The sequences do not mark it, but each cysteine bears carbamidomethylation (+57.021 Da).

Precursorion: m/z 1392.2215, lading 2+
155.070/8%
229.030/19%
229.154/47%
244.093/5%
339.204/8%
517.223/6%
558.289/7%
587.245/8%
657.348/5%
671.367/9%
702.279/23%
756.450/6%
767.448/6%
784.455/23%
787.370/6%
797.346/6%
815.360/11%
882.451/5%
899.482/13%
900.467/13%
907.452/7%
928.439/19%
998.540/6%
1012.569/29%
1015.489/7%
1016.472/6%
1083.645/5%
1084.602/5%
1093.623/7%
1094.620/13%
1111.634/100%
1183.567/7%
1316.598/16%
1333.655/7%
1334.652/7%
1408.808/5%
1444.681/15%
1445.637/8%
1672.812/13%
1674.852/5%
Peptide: KNLSDLIDLVPSLCEDLLSSVDQPL, probability 0.90
PTMs: only the fixed ones
Elemental formula: C121H203N29O43S
Precursor mass error: -0.9 ppm
Explained intensity: 61%
From protein: F-actin-capping protein subunit beta (CAPZB, P47756)
Measured neutral mass: 2782.428 Da
Identified fragments:
155.070/8% <unknown>
229.030/19% <unknown>
229.154/47% <y2>
244.093/5% <internal DQ>
339.204/8% <b3-NH3>
517.223/6% <unknown>
558.289/7% <b5>
587.245/8% <internal PSLCE>
657.348/5% <unknown>
671.367/9% <b6>
702.279/23% <internal PSLCED>
756.450/6% <unknown>
767.448/6% <unknown>
784.455/23% <b7>
787.370/6% <unknown>
797.346/6% <unknown>
815.360/11% <unknown>
882.451/5% <b8-NH3>
899.482/13% <b8>
900.467/13% <unknown>
907.452/7% <unknown>
928.439/19% <unknown>
998.540/6% <unknown>
1012.569/29% <b9>
1015.489/7% <unknown>
1016.472/6% <unknown>
1083.645/5% <a10>
1084.602/5% <unknown>
1093.623/7% <b10-H2O>
1094.620/13% <b10-NH3>
1111.634/100% <b10>
1183.567/7% <unknown>
1316.598/16% <unknown>
1333.655/7% <unknown>
1334.652/7% <unknown>
1408.808/5% <b13>
1444.681/15% <unknown>
1445.637/8% <unknown>
1672.812/13% <y15>
1674.852/5% <unknown>

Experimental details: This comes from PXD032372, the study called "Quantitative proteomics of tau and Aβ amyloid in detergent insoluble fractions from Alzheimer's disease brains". Sample origin: Homo sapiens. Conditions of this sample: material: frontal cortex; clinical group: Alzheimer's disease. The digestion used Lys-N. MS2 spectra: HCD, acquired on Orbitrap Eclipse.